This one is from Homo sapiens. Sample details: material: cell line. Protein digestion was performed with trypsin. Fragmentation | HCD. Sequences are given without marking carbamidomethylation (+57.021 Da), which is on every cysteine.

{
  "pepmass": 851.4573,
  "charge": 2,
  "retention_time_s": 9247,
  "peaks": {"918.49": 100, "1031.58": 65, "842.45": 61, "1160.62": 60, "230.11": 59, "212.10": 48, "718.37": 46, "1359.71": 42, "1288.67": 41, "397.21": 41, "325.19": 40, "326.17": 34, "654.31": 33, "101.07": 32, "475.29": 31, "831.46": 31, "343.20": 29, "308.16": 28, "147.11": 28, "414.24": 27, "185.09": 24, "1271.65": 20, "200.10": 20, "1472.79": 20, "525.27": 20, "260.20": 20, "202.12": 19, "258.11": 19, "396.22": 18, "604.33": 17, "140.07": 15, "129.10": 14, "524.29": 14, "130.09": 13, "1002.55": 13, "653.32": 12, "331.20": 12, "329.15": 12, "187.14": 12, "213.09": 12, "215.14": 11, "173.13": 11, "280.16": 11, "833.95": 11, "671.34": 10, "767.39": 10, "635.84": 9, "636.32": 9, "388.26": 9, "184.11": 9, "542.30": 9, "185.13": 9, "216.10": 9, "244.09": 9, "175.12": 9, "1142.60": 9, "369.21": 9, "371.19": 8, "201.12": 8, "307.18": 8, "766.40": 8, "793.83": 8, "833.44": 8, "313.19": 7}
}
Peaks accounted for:
* 101.07 = a1
* 129.10 = y1-H2O
* 130.09 = y1-NH3
* 147.11 = y1
* 173.13 = internal LS-CO
* 185.13 = internal LA
* 187.14 = internal TL-CO
* 200.10 = internal AQ
* 201.12 = internal LS
* 202.12 = a2
* 212.10 = b2-H2O
* 213.09 = b2-NH3
* 215.14 = internal TL
* 216.10 = internal SQ
* 230.11 = b2
* 244.09 = internal NE
* 258.11 = internal QE
* 260.20 = y2
* 313.19 = internal LAQ
* 325.19 = b3-H2O
* 326.17 = b3-NH3
* 329.15 = internal AQE
* 343.20 = b3
* 371.19 = internal QEL
* 388.26 = y3
* 396.22 = b4-H2O
* 397.21 = b4-NH3
* 414.24 = b4
* 475.29 = y4
* 524.29 = b5-H2O
* 525.27 = b5-NH3
* 542.30 = b5
* 604.33 = y5
* 635.84 = y11-H2O++
* 653.32 = b6-H2O
* 654.31 = b6-NH3
* 671.34 = b6
* 718.37 = y6
* 766.40 = b7-H2O
* 767.39 = b7-NH3
* 831.46 = y7
* 842.45 = precursor-H2O++
* 918.49 = y8
* 1031.58 = y9
* 1142.60 = y10-H2O
* 1160.62 = y10
* 1271.65 = y11-NH3
* 1288.67 = y11
* 1359.71 = y12
* 1472.79 = y13
Sequence: QTLAQELSLNESQIK (prob. 99%)
Modified residues: none; Explained intensity: 88%; Bonds covered: 13 of 14; Species: Homo sapiens; Precursor neutral mass: 1700.900 Da; Stretches of unproven order: Q1-T2